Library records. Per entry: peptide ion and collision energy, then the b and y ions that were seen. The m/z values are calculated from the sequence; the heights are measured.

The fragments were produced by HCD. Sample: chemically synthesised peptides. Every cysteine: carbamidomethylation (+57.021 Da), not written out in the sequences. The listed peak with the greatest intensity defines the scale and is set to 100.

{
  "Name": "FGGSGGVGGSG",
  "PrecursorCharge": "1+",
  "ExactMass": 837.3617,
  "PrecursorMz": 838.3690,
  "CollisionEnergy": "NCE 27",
  "msms": [[163.071, 2, "y2"], [205.097, 3, "b2"], [220.093, 4, "y3"], [262.119, 5, "b3"], [277.114, 13, "y4"], [349.151, 8, "b4"], [376.183, 25, "y5"], [406.172, 8, "b5"], [433.204, 36, "y6"], [463.194, 34, "b6"], [490.226, 39, "y7"], [562.262, 100, "b7"], [577.258, 19, "y8"], [619.283, 26, "b8"], [634.279, 36, "y9"], [676.305, 22, "b9"], [691.301, 15, "y10"], [763.337, 33, "b10"]]
}

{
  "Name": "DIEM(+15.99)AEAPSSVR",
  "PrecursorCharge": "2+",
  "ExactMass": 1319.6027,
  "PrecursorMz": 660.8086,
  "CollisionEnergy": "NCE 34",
  "msms": [[175.119, 37, "y1"], [229.118, 34, "b2"], [274.187, 5, "y2"], [358.161, 25, "b3"], [361.219, 4, "y3"], [448.251, 4, "y4"], [482.232, 5, "y9++"], [505.196, 11, "b4"], [545.304, 100, "y5"], [576.233, 4, "b5"], [616.341, 83, "y6"], [705.276, 2, "b6"], [745.384, 58, "y7"], [816.421, 64, "y8"], [963.456, 13, "y9"], [1092.499, 7, "y10"]]
}

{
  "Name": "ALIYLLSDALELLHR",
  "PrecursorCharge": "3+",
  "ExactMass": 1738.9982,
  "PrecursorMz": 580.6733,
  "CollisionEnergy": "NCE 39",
  "msms": [[175.119, 48, "y1"], [185.128, 100, "b2"], [298.213, 27, "b3"], [312.178, 34, "y2"], [390.740, 4, "y6++"], [425.262, 27, "y3"], [426.259, 10, "y7++"], [461.276, 6, "b4"], [483.772, 4, "y8++"], [527.288, 11, "y9++"], [538.346, 34, "y4"], [583.830, 10, "y10++"], [640.372, 4, "y11++"], [667.389, 38, "y5"], [721.904, 1, "y12++"], [780.473, 24, "y6"], [851.510, 28, "y7"], [966.537, 23, "y8"], [1053.569, 68, "y9"], [1166.653, 35, "y10"], [1279.737, 7, "y11"]]
}

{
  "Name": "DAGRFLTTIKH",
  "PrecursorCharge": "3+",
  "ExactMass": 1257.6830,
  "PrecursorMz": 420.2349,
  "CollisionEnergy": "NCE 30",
  "msms": [[156.077, 100, "y1"], [187.071, 14, "b2"], [199.132, 2, "y3++"], [200.601, 2, "b4++"], [249.655, 11, "y4++"], [274.135, 4, "b5++"], [284.172, 22, "y2"], [300.179, 9, "y5++"], [381.201, 4, "b7++"], [397.256, 9, "y3"], [400.194, 11, "b4"], [498.303, 20, "y4"], [536.817, 35, "y9++"], [547.262, 22, "b5"], [572.335, 9, "y10++"], [599.351, 18, "y5"], [660.346, 18, "b6"], [862.442, 2, "b8"]]
}

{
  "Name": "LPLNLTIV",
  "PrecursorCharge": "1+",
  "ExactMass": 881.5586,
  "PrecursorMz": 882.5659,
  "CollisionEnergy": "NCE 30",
  "msms": [[118.086, 1, "y1"], [211.144, 44, "b2"], [231.170, 4, "y2"], [324.228, 100, "b3"], [559.345, 1, "y5"], [652.403, 30, "b6"], [765.487, 15, "b7"]]
}

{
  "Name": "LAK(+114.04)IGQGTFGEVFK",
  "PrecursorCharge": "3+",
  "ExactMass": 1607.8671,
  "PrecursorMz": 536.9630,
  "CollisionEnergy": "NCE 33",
  "msms": [[147.113, 21, "y1"], [185.128, 31, "b2"], [270.679, 2, "b4++"], [294.181, 49, "y2"], [363.219, 4, "b6++"], [363.695, 11, "y6++"], [393.250, 24, "y3"], [414.219, 2, "y7++"], [427.266, 48, "b3"], [442.253, 2, "b8++"], [522.292, 13, "y4"], [540.350, 20, "b4"], [579.314, 95, "y5"], [597.372, 9, "b5"], [712.880, 8, "y12++"], [725.430, 8, "b6"], [726.382, 100, "y6"], [748.399, 6, "y13++"], [782.452, 7, "b7"], [827.430, 22, "y7"], [883.500, 6, "b8"], [884.451, 59, "y8"], [1012.510, 3, "y9"], [1069.531, 32, "y10"], [1182.615, 11, "y11"]]
}

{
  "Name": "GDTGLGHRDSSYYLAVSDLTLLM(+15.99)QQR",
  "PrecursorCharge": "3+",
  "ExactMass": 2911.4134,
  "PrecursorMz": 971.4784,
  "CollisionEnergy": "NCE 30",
  "msms": [[175.119, 14, "y1"], [303.178, 3, "y2"], [431.236, 10, "y3"], [542.244, 3, "b11++"], [578.271, 22, "y4"], [623.776, 32, "b12++"], [691.356, 34, "y5"], [705.308, 79, "b13++"], [761.850, 64, "b14++"], [797.368, 100, "b15++"], [804.440, 20, "y6"], [846.902, 25, "b16++"], [890.418, 7, "b17++"], [905.487, 38, "y7"], [909.417, 3, "b9"], [947.932, 20, "b18++"], [1004.474, 7, "b19++"], [1018.571, 17, "y8"], [1054.998, 6, "b20++"], [1133.598, 12, "y9"], [1220.630, 36, "y10"], [1246.545, 7, "b12"], [1319.699, 14, "y11"], [1390.736, 9, "y12"], [1409.608, 9, "b13"], [1522.692, 3, "b14"], [1593.729, 7, "b15"]]
}

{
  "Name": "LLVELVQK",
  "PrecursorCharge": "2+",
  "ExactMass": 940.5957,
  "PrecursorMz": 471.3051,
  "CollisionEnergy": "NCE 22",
  "msms": [[147.113, 5, "y1"], [227.175, 98, "b2"], [275.171, 5, "y2"], [326.244, 7, "b3"], [358.221, 13, "y6++"], [374.240, 5, "y3"], [414.763, 6, "y7++"], [455.286, 3, "b4"], [487.324, 8, "y4"], [568.370, 2, "b5"], [616.366, 24, "y5"], [667.439, 1, "b6"], [715.435, 100, "y6"], [828.519, 11, "y7"]]
}

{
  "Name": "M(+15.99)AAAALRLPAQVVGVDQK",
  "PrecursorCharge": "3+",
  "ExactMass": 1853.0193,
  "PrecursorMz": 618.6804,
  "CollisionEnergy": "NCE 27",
  "msms": [[147.113, 7, "y1"], [219.080, 57, "b2"], [275.171, 18, "y2"], [290.117, 33, "b3"], [323.182, 2, "y6++"], [351.192, 2, "b7++"], [361.154, 12, "b4"], [390.198, 6, "y3"], [407.734, 3, "b8++"], [432.191, 4, "b5"], [489.267, 2, "y4"], [491.779, 3, "b10++"], [520.790, 4, "y10++"], [545.275, 2, "b6"], [546.288, 22, "y5"], [555.808, 15, "b11++"], [605.342, 8, "b12++"], [645.357, 22, "y6"], [654.876, 2, "b13++"], [655.383, 11, "y12++"], [701.376, 2, "b7"], [711.925, 22, "y13++"], [744.425, 10, "y7"], [747.444, 51, "y14++"], [782.962, 99, "y15++"], [814.460, 7, "b8"], [818.481, 100, "y16++"], [853.999, 18, "y17++"], [872.484, 3, "y8"], [943.521, 2, "y9"], [982.550, 3, "b10"], [1040.573, 4, "y10"], [1110.609, 3, "b11"], [1209.677, 2, "b12"]]
}

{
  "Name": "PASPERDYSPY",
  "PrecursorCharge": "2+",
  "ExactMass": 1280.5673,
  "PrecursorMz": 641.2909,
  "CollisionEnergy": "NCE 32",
  "msms": [[169.097, 38, "b2"], [182.081, 2, "y1"], [256.129, 23, "b3"], [279.134, 100, "y2"], [366.166, 8, "y3"], [377.180, 3, "b7++"], [458.712, 3, "b8++"], [502.228, 6, "b9++"], [513.730, 2, "y8++"], [550.754, 4, "b10++"], [638.326, 1, "b6"], [753.353, 5, "b7"], [800.357, 3, "y6"], [916.416, 8, "b8"], [929.400, 2, "y7"], [1003.448, 44, "b9"], [1026.453, 38, "y8"], [1113.485, 38, "y9"], [1184.522, 21, "y10"]]
}

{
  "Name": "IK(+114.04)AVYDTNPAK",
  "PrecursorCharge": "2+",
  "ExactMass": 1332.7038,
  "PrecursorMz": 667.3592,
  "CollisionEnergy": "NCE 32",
  "msms": [[147.113, 13, "y1"], [218.150, 4, "y2"], [315.203, 38, "y3"], [356.229, 19, "b2"], [427.266, 13, "b3"], [429.246, 8, "y4"], [453.240, 1, "b7++"], [526.335, 6, "b4"], [530.293, 22, "y5"], [610.817, 28, "y10++"], [645.320, 12, "y6"], [689.398, 2, "b5"], [804.425, 3, "b6"], [808.384, 36, "y7"], [905.473, 2, "b7"], [907.452, 33, "y8"], [978.489, 100, "y9"], [1019.516, 7, "b8"], [1220.627, 6, "y10"]]
}

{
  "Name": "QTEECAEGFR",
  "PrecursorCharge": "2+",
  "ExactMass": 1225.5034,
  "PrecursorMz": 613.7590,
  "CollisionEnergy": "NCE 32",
  "msms": [[175.119, 28, "y1"], [230.114, 14, "b2"], [322.187, 11, "y2"], [359.156, 4, "b3"], [370.163, 7, "y6++"], [379.209, 90, "y3"], [488.199, 5, "b4"], [508.251, 56, "y4"], [579.289, 87, "y5"], [739.319, 100, "y6"], [868.362, 71, "y7"], [997.404, 88, "y8"], [1098.452, 22, "y9"]]
}

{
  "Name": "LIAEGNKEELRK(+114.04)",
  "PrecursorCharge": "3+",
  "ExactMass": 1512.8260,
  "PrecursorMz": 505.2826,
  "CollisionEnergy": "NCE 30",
  "msms": [[227.175, 9, "b2"], [298.213, 1, "b3"], [417.257, 2, "y2"], [515.786, 2, "y7++"], [530.341, 3, "y3"], [544.296, 12, "y8++"], [608.818, 11, "y9++"], [644.336, 100, "y10++"], [659.383, 4, "y4"], [700.878, 19, "y11++"], [788.426, 10, "y5"], [916.521, 3, "y6"], [1087.585, 2, "y8"]]
}

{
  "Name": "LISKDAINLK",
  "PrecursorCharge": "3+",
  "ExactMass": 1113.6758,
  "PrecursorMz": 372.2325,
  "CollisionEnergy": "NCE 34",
  "msms": [[147.113, 51, "y1"], [227.175, 13, "b2"], [260.197, 30, "y2"], [374.240, 37, "y3"], [401.245, 13, "y7++"], [428.250, 6, "b8++"], [444.761, 20, "y8++"], [487.324, 14, "y4"], [558.361, 28, "y5"], [628.366, 5, "b6"], [673.388, 100, "y6"], [801.483, 15, "y7"], [888.515, 19, "y8"]]
}